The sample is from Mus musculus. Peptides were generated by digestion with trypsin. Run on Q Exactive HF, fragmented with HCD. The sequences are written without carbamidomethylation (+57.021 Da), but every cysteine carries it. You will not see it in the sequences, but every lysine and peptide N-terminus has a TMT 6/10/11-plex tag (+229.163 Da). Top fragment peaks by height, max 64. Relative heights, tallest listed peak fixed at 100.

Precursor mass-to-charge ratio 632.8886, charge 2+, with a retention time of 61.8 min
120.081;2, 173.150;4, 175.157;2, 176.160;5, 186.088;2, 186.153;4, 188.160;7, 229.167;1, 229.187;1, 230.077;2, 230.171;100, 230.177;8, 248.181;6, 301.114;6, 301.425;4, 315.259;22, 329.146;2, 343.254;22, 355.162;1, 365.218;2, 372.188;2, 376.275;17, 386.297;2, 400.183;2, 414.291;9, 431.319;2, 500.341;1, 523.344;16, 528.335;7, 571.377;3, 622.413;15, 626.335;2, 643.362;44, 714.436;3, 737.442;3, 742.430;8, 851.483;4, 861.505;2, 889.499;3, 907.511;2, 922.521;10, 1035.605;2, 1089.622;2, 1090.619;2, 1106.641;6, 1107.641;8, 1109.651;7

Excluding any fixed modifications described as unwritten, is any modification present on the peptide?
No modifications to list.

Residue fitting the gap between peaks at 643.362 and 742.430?
Spacing 99.068 -> valine (V), residue mass 99.068.

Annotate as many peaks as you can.
376.275: y1+ +K
523.344: y2+ +F
622.413: y3+ +V
737.442: y4+ +D
851.483: y5+ +N
922.521: y6+ +A
343.254: b1+ +I
414.291: b2+ +A
528.335: b3+ +N
643.362: b4+ +D
742.430: b5+ +V
889.499: b6+ +F
626.335: b4-NH3+
315.259: a1+
386.297: a2+
500.341: a3+
714.436: a5+
861.505: a6+
186.088: internal-AN
230.077: internal-ND
301.114: internal-AND
329.146: internal-NDV
400.183: internal-ANDV
120.081: F immonium
230.171: cleaved tag

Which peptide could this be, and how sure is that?
IANDVFK (0.99)